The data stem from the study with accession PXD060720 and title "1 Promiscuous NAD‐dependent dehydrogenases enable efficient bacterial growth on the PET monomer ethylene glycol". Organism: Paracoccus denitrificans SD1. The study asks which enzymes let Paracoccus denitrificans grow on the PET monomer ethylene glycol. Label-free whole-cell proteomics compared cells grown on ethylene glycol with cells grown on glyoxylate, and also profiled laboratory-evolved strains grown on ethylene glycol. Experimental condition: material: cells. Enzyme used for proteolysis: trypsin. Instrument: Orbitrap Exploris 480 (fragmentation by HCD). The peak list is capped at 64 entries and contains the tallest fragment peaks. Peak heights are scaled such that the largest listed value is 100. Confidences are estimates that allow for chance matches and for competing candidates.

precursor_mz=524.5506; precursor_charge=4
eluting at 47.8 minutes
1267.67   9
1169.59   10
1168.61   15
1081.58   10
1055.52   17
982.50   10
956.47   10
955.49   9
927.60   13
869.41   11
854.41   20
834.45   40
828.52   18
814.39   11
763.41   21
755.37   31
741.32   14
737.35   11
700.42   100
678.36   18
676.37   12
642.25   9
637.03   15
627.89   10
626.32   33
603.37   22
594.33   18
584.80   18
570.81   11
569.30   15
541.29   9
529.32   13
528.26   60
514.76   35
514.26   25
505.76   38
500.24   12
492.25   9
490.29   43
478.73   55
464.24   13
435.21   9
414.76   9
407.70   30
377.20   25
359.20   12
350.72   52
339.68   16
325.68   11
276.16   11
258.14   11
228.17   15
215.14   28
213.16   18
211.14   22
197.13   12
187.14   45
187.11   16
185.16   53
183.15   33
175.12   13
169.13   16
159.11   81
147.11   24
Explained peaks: 147.11 is y1 +K, 276.16 is y2 +E, 377.20 is y3 +T, 490.29 is y4 +I, 603.37 is y5 +I, 700.42 is y6 +P, 350.72 is y6^2, 828.52 is y7 +K, 414.76 is y7^2, 627.89 is y11^2, 594.33 is y15^3, 637.03 is y16^3 +K, 187.11 is b2 +SV, 678.36 is b6, 339.68 is b6^2, 478.73 is b8^2 +YD, 1055.52 is b9 +V, 528.26 is b9^2, 1168.61 is b10 +I, 584.80 is b10^2, 1267.67 is b11 +V, 258.14 is y2-H2O, 159.11 is a2, 183.15 is internal-PI-CO, 185.16 is internal-VI-CO, 187.14 is internal-IT-CO, 197.13 is internal-IT-H2O, 211.14 is internal-PI, 213.16 is internal-VI, 215.14 is internal-IT, 228.17 is internal-VK, 492.25 is internal-KPEH, 642.25 is internal-PEHYD, 741.32 is internal-PEHYDV
Peptide matches:
- SVKPEHYDVIVKPIITEK (confidence 0.99)
Theoretical neutral mass: 2094.1725 Da
Mass error: +0.4 ppm
Backbone bonds with an ion: 14 of 17
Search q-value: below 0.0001
Protein: Large ribosomal subunit protein uL23 (rplW, A1B029)
Taxon: Paracoccus denitrificans
Neutral mass: 2094.173 Da
Order not shown by the fragments: S1-V2, P4-H6